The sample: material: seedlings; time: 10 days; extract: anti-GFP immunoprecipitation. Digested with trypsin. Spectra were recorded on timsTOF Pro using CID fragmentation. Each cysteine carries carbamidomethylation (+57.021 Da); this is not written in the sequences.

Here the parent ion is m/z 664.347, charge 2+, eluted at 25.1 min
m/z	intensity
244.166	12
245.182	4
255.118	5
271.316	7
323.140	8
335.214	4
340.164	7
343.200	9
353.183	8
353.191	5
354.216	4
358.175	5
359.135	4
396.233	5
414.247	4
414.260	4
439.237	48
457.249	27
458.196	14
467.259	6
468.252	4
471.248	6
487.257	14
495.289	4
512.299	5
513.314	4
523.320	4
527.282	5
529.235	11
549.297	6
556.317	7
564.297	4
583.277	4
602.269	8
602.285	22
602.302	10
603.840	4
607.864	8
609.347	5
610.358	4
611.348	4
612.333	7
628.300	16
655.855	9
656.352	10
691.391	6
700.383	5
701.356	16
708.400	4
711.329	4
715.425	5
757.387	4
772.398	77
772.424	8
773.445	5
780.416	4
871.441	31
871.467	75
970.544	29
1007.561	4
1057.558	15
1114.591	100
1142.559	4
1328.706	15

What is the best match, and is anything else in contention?
NVGSVVAVDQDPK
Reliability: 99%

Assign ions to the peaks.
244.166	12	y2
245.182	4	?
255.118	5	?
271.316	7	?
323.140	8	?
335.214	4	?
340.164	7	b4-H2O
343.200	9	int(VGSV)
353.183	8	?
353.191	5	?
354.216	4	?
358.175	5	b4
359.135	4	?
396.233	5	?
414.247	4	?
414.260	4	?
439.237	48	b5-H2O
457.249	27	b5
458.196	14	int(VDQD)
467.259	6	?
468.252	4	?
471.248	6	?
487.257	14	y4
495.289	4	?
512.299	5	?
513.314	4	?
523.320	4	?
527.282	5	?
529.235	11	?
549.297	6	?
556.317	7	b6
564.297	4	?
583.277	4	?
602.269	8	?
602.285	22	y5
602.302	10	?
603.840	4	?
607.864	8	?
609.347	5	b7-H2O
610.358	4	?
611.348	4	?
612.333	7	?
628.300	16	?
655.855	9	?
656.352	10	?
691.391	6	?
700.383	5	?
701.356	16	y6
708.400	4	b8-H2O
711.329	4	?
715.425	5	?
757.387	4	?
772.398	77	y7
772.424	8	?
773.445	5	?
780.416	4	?
871.441	31	y8
871.467	75	?
970.544	29	y9
1007.561	4	?
1057.558	15	y10
1114.591	100	y11
1142.559	4	?
1328.706	15	?

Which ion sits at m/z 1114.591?
The peak at m/z 1114.591 is the ion y11, which here means the last 11 residues (GSVVAVDQDPK), charge 1+.

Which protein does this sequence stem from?
Photosystem I reaction center subunit IV A, chloroplastic (PSAE1, Q9S831), residues 99 to 111 (shared; other genes: 5).

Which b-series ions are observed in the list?
b4, b5 and b6.